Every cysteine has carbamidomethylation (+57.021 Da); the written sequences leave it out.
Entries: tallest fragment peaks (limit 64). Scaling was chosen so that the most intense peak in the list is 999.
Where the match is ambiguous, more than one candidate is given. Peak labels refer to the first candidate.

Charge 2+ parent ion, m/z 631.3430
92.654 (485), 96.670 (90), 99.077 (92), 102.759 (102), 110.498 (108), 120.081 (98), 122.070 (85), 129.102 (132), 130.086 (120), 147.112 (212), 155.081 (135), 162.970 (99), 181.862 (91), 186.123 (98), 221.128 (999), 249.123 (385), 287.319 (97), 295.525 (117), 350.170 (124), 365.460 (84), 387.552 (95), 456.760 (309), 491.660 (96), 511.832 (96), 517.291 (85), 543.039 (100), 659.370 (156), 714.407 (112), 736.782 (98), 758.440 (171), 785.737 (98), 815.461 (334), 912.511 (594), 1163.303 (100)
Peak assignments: 147.112: y1, 517.291: y4, 659.370: y6, 758.440: y7, 815.461: y8, 912.511: y9, 456.760: y9²⁺, 249.123: b2, 350.170: b3, 129.102: y1-H2O, 130.086: y1-NH3, 221.128: a2, 155.081: int PG, 120.081: immonium F
Sequence: TFTPGVAAQLEK, firm
Calculated mass: 1260.6714 Da
Precursor mass error: +0.0 ppm
Backbone bonds with an ion: 7 of 11
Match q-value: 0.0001
Protein's organism: Sparus aurata
Observed mass: 1260.671 Da

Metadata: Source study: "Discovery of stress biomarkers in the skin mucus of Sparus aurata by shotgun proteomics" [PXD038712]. Taxon: Sparus aurata. Experimental condition: material: skin mucus; treatment: hypoxia. Digestion: trypsin. The spectra were recorded on Q Exactive.